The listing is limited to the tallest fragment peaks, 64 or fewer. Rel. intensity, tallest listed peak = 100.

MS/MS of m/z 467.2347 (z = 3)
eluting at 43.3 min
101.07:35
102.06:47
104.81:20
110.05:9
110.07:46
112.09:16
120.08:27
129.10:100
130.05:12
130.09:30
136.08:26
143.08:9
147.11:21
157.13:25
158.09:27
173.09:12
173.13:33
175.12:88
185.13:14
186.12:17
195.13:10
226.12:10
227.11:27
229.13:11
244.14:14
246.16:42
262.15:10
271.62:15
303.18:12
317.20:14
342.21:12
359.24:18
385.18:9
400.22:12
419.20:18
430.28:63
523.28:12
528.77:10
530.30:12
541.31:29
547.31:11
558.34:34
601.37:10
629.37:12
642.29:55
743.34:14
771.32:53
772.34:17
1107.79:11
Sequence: SRPEGDEAQAIAR (confident)
Theoretical neutral mass: 1398.6852 Da
Precursor mass error: -2.1 ppm
Matched intensity: 53%
Cleavages seen: 8 of 12
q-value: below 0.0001
Precursor neutral mass: 1398.682 Da
Order not fixed by the main ion series: S1-R2, P3-D6
Explained peaks: imm Q = 101.07; imm E = 102.06; imm R-NH3 = 112.09; internal AI-CO = 157.13; y1-NH3 = 158.09; y1 = 175.12; internal AI = 185.13; b2-NH3 = 227.11; y2-NH3 = 229.13; b2 = 244.14; y2 = 246.16; y3-NH3 = 342.21; y3 = 359.24; y4 = 430.28; y5-NH3 = 541.31; y5 = 558.34; y6 = 629.37; b6 = 642.29; a7 = 743.34; b7 = 771.32

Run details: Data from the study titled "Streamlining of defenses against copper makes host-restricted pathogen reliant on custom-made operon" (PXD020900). Origin (species): Bordetella bronchiseptica. Sample details: material: cells; medium: Stainer-Scholte medium. Digestion: trypsin. Measurements were performed with Q Exactive as the instrument.